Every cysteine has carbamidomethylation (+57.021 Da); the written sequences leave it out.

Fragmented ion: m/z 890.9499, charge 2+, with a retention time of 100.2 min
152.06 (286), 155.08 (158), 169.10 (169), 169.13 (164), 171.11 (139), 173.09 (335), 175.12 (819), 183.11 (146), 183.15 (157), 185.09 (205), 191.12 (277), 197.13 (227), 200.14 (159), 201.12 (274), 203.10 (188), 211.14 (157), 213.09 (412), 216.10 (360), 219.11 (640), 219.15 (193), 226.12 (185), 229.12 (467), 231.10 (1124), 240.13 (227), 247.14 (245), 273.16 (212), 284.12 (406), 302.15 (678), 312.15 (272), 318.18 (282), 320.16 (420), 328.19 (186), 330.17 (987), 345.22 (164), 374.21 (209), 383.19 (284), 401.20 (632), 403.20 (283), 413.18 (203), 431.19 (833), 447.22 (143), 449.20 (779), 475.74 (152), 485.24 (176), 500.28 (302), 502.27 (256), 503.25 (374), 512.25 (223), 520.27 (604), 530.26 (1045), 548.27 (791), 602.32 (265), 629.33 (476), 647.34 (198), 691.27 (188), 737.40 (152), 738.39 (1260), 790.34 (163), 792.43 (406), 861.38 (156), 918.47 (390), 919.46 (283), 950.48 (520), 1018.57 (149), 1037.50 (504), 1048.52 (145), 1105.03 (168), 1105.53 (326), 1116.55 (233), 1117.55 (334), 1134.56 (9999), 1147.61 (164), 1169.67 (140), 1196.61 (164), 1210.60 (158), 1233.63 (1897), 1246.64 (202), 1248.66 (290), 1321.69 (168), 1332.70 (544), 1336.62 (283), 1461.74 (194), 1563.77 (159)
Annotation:
internal AT-H2O 155.08
internal VP-CO 169.13
internal VA 171.11
internal AT 173.09
y1 175.12
internal PS 185.09
a2 191.12
internal VP 197.13
internal EV-CO 201.12
internal TE-CO 203.10
internal PD 213.09
b2 219.11
internal EV 229.12
internal TE 231.10
b3-H2O 302.15
b3 320.16
internal EVV 328.19
internal TEV 330.17
y3 345.22
internal ATEV 401.20
b4-H2O 431.19
b4 449.20
y8²⁺ 475.74
a5 520.27
b5-H2O 530.26
b5 548.27
b6-H2O 629.33
b6 647.34
internal PSPDMY 691.27
y6 738.39
y8 950.48
y9 1037.50
y10-H2O 1116.55
y10 1134.56
y11 1233.63
y12 1332.70
y13 1461.74
Call: FATEVVPSPDMYVAVR (confidence 99%)
Mass error: -0.7 ppm
Explained intensity: 73%
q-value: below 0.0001

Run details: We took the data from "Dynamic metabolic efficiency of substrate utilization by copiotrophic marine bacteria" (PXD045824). Organisms in this study: Alteromonas macleodii and Ruegeria pomeroyi DSS-3. Experimental condition: strain: DSS-3; material: cells; medium: glucose + acetate. The peptides result from digestion with trypsin. The measurements were made on Orbitrap Fusion.